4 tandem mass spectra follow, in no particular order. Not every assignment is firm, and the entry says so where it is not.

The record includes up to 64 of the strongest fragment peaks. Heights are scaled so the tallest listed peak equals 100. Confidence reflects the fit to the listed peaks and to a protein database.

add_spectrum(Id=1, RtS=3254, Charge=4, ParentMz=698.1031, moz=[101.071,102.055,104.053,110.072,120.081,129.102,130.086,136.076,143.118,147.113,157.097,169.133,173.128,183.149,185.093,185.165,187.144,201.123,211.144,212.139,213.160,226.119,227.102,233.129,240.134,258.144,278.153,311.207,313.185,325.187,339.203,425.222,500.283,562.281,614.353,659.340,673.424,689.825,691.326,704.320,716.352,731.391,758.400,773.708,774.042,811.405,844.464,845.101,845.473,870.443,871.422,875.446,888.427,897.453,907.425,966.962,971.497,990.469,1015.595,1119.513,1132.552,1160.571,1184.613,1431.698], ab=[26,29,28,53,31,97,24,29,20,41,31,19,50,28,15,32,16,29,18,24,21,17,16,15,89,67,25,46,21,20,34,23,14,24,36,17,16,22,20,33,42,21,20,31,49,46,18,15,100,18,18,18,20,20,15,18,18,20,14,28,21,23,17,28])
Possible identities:
  VGTVIGSN(deam)KLEQMPSKEDAIEHFMK [0.70]
  VGTVIGSNKLEQMPSKEDAIEHFMK picked at isotope +1 [0.20]
Protein match: Poly [ADP-ribose] polymerase 1 (PARP1, P09874) | Taxon: Homo sapiens
Peak identities under the best match: immonium Q = 101.07 | immonium E = 102.06 | immonium M = 104.05 | immonium H = 110.07 | immonium F = 120.08 | a2 = 129.10 | y1-17 = 130.09 | y1 = 147.11 | b2 = 157.10 | internal TV-28 = 173.13 | internal PS = 185.09 | internal VI-28 = 185.17 | internal TV = 201.12 | internal VI = 213.16 | b3-18 = 240.13 | b3 = 258.14 | y2 = 278.15 | internal PSK = 313.19 | b4-18 = 339.20 | y3 = 425.22 | y4 = 562.28 | b7 = 614.35 | y5 = 691.33 | y12^2+ = 716.35 | y20^3+ = 774.04 | y7 = 875.45 | y24^3+ = 897.45 | y16^2+ = 966.96 | y8 = 990.47 | y9 = 1119.51 | y20^2+ = 1160.57 | y12 = 1431.70

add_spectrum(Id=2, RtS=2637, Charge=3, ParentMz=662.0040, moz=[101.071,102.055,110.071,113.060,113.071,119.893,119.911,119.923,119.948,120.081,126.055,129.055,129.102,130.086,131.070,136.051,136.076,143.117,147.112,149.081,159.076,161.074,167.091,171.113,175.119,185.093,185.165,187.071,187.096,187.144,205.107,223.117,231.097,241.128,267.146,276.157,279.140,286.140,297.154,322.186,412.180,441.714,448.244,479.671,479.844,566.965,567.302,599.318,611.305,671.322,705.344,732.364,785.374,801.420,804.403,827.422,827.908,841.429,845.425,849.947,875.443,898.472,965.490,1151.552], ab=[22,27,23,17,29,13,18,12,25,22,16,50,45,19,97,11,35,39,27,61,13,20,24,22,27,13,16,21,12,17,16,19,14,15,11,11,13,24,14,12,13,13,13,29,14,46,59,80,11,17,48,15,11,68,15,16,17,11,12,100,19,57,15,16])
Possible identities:
  GMPPPLR(me2)GGPGGPGGPGGPMGR [0.35]
Peak identities: a2 = 161.07 | y1 = 175.12 | y10^2+ = 441.71 | y19^3+ = 566.97 | y19^3+ 13C = 567.30 | y20^3+ = 599.32 | y7 = 671.32 | y9 = 785.37 | y18^2+ = 801.42 | y19-17^2+ = 841.43 | y19^2+ = 849.95 | y20^2+ = 898.47

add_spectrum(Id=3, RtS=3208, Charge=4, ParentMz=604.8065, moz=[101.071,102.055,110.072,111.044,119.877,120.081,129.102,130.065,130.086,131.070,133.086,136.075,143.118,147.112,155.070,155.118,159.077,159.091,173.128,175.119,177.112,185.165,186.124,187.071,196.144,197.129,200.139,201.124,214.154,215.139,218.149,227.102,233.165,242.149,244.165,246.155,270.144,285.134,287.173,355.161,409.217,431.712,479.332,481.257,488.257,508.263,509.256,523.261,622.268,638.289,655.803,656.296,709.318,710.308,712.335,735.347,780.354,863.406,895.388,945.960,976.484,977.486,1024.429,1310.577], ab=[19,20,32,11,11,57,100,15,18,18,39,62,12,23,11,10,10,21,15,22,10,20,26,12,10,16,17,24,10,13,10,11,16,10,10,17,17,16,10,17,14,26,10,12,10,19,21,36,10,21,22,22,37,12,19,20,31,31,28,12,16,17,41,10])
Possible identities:
  QLFHPEQLITGKEDAAN(deam)NYAR [0.95]
PTMs: deamidation on N17 | Bond coverage: 13 of 20
Peak identities: a1 = 101.07 | immonium E = 102.06 | immonium H = 110.07 | immonium F = 120.08 | immonium Y = 136.08 | internal TG = 159.08 | y1 = 175.12 | internal GK = 186.12 | internal DA = 187.07 | internal IT-18 = 197.13 | a2 = 214.15 | internal IT = 215.14 | internal PE = 227.10 | b2 = 242.15 | y2 = 246.16 | internal FH = 285.13 | y6^2+ = 355.16 | y3 = 409.22 | b7-18^2+ = 431.71 | b8-18^2+ = 488.26 | b4-18 = 508.26 | b4-17 = 509.26 | y4 = 523.26 | y5 = 638.29 | y12^2+ = 655.80 | y6 = 709.32 | y13^2+ = 712.34 | b6-17 = 735.35 | y7 = 780.35 | b7-17 = 863.41 | y8 = 895.39 | y17^2+ = 945.96 | b8-17 = 976.48 | b8-17 13C = 977.49 | y9 = 1024.43 | y12 = 1310.58

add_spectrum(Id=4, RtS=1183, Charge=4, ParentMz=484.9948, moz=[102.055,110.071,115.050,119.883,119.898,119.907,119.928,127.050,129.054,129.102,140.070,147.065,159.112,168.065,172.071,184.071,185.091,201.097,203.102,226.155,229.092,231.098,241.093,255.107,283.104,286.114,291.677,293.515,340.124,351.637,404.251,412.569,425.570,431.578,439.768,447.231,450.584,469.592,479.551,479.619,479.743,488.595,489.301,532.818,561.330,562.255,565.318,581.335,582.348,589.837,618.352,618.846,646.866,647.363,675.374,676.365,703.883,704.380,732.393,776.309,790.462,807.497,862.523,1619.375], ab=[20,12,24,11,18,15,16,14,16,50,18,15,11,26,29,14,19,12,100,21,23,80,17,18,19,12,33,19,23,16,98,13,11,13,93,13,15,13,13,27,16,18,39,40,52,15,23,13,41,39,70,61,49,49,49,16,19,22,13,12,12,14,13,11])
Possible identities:
  TEEGGGGGGGGGSVAPKPPRGR [0.99]
PTMs: none | Bond coverage: 13 of 21 | Protein match: Zinc finger protein 384 (ZNF384, Q8TF68) | Taxon: Homo sapiens | Peptide ends: one end was not made by the enzyme
Peak identities: immonium E = 102.06 | internal GG = 115.05 | internal GGG = 172.07 | a2 = 203.10 | internal PK = 226.16 | internal GGGG = 229.09 | b2 = 231.10 | y5^2+ = 291.68 | y8^3+ = 293.52 | y7^2+ = 404.25 | y13^3+ = 412.57 | y14^3+ = 431.58 | y8^2+ = 439.77 | y15^3+ = 450.58 | y16^3+ = 469.59 | y17^3+ = 488.60 | y9^2+ = 489.30 | y10^2+ = 532.82 | y11^2+ = 561.33 | y5-17 = 565.32 | y5 = 582.35 | y12^2+ = 589.84 | y13^2+ = 618.35 | y14^2+ = 646.87 | y14^2+ 13C = 647.36 | y15^2+ = 675.37 | y16^2+ = 703.88 | y16^2+ 13C = 704.38 | y17^2+ = 732.39 | y7-17 = 790.46 | y7 = 807.50

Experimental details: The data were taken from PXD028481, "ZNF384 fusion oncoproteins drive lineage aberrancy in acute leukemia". In terms of species, the sample is from Homo sapiens. Protease for the digest: trypsin. Tandem mass spectra were obtained on Q Exactive by means of HCD fragmentation.